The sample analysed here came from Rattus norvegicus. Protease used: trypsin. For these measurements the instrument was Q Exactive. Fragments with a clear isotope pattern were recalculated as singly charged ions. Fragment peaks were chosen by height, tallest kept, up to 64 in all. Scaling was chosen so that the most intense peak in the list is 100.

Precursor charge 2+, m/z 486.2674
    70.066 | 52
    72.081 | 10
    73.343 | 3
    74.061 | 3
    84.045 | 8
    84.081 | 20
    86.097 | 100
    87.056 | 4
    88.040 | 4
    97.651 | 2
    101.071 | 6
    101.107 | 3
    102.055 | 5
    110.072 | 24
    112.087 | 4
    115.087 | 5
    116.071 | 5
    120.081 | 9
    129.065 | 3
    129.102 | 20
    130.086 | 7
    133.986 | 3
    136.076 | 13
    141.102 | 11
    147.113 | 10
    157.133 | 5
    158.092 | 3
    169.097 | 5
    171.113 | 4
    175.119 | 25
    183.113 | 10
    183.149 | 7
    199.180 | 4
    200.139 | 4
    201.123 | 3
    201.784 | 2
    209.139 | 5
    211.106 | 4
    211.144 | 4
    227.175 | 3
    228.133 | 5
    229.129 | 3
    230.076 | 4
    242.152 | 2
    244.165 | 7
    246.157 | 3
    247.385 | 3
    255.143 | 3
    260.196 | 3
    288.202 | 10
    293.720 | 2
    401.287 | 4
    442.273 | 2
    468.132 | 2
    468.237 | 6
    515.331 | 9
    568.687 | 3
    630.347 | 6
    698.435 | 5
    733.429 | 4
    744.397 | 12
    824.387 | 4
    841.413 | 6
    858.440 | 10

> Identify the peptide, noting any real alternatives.
* LNNDNLLR - high

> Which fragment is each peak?
86.097 -> imm L/I | 87.056 -> imm N | 88.040 -> imm D | 112.087 -> imm R-NH3 | 158.092 -> y1-NH3 | 175.119 -> y1 | 200.139 -> a2 | 211.106 -> b2-NH3 | 228.133 -> b2 | 288.202 -> y2 | 401.287 -> y3 | 515.331 -> y4 | 744.397 -> y6 | 841.413 -> y7-NH3 | 858.440 -> y7

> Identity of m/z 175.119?
Assignment for m/z 175.119: y1, i.e. the last residue (R), charge 1+.

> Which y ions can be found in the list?
y1, y2, y3, y4, y6 and y7.